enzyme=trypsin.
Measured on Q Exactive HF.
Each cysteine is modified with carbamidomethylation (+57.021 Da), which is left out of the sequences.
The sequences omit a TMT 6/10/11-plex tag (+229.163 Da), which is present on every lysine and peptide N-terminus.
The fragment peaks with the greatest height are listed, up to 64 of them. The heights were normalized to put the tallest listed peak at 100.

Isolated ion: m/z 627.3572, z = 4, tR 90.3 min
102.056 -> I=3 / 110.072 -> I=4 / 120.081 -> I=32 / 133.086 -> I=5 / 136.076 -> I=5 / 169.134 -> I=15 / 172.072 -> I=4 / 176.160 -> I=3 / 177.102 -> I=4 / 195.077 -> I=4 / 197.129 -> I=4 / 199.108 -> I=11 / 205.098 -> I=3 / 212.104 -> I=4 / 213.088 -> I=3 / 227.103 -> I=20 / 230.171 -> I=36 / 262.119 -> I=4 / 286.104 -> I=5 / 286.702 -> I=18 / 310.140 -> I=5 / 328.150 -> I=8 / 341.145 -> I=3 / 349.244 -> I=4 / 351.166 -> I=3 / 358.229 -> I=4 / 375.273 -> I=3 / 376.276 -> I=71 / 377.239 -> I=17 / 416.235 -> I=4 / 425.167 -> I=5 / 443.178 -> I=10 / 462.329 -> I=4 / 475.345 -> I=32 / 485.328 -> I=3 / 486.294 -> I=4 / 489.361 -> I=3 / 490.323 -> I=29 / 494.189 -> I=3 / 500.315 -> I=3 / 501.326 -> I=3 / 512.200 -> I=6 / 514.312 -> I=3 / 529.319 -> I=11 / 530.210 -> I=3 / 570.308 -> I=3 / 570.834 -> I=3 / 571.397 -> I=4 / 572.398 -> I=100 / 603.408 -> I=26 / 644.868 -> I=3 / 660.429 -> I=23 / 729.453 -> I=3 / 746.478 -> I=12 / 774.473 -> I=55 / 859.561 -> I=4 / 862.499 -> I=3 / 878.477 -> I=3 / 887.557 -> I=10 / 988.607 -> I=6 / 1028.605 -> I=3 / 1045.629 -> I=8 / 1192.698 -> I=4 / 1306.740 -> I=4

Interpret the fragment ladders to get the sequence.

For the precursor at m/z 627.3572 in charge state 4+, the neutral mass is 2505.400 Da.

y series, read from the C-terminus, beginning at water plus a proton (19.018):
y1 376.276: +357.258 = K(+229.16)
y2 475.345: +99.069 = V
y3 572.398: +97.053 = P
The whole peptide (MH+) lies 1934.01 above the last y ion, matching an open gap

Take a proton (1.007) as the start and read the b series from the N-terminus:
b1 377.239: +376.232 = F with the terminal +229.16
b2 490.323: +113.084 = L/I
b3 603.408: +113.085 = L/I
b4 660.429: +57.021 = G
b5 774.473: +114.044 = N
b6 887.557: +113.084 = L/I
b7 988.607: +101.050 = T
b8 1045.629: +57.022 = G
b9 1192.698: +147.069 = F
b10 1306.740: +114.042 = N

Joining the ladders at b 1306.740 and y 572.398: 628.28 = an open gap

So far the sequence reads FLLGNLTGFN(628.28 Da)PVK, with masses in place of the unread parts. Leu and Ile weigh the same, so both are written L.

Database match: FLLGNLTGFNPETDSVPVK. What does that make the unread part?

PETDSV weighs 628.270, for the gap of 628.28.
Peptide mass: 2505.388 Da (calculated).

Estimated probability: 99%
What each peak is:
ion	m/z
y1 +K	376.28
y2 +V	475.35
y3 +P	572.40
y3^2	286.70
b1 +F	377.24
b2 +L	490.32
b3 +L	603.41
b4 +G	660.43
b5 +N	774.47
b6 +L	887.56
b7 +T	988.61
b8 +G	1045.63
b9 +F	1192.70
b10 +N	1306.74
b8-17	1028.61
a1	349.24
a2	462.33
a5	746.48
a6	859.56
internal-VP-28	169.13
internal-GN	172.07
internal-GF-28	177.10
internal-VP	197.13
internal-PE-28	199.11
internal-GF	205.10
internal-NP	212.10
internal-PE	227.10
internal-FN	262.12
internal-PET-18	310.14
internal-PET	328.15
internal-NPE	341.15
internal-PETD	443.18
internal-PETDS	530.21
imm. E	102.06
imm. F	120.08
whole tag	230.17